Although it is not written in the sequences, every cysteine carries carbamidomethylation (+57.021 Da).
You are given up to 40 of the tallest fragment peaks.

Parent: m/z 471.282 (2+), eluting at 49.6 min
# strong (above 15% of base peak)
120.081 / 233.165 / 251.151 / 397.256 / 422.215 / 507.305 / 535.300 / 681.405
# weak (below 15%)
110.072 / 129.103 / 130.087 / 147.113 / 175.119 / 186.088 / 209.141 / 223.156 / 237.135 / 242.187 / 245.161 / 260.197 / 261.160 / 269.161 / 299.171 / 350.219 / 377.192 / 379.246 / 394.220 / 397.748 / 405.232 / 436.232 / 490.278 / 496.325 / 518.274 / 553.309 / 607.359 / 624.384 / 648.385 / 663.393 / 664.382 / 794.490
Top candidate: FLGQVHLK
Confidence: 0.99
Modified residues: none
Calculated mass: 940.5494 Da
Explained intensity: 83%
Protein: Calpain-5 (CAPN5, O15484)
Peak labels:
110.072 H immonium
120.081 F immonium
129.103 y1-H2O
130.087 y1-NH3
147.113 y1
186.088 internal-GQ
209.141 internal-VH-CO
223.156 internal-HL-CO
233.165 a2
237.135 internal-VH
242.187 y2-H2O
251.151 internal-HL
260.197 y2
261.160 b2
299.171 internal-LGQ
350.219 internal-VHL
379.246 y3-H2O
397.256 y3
397.748 y7++
422.215 internal-GQVH
496.325 y4
607.359 y5-NH3
624.384 y5
664.382 y6-NH3
681.405 y6
794.490 y7

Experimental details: The specimen is from Homo sapiens. Fragmentation: HCD.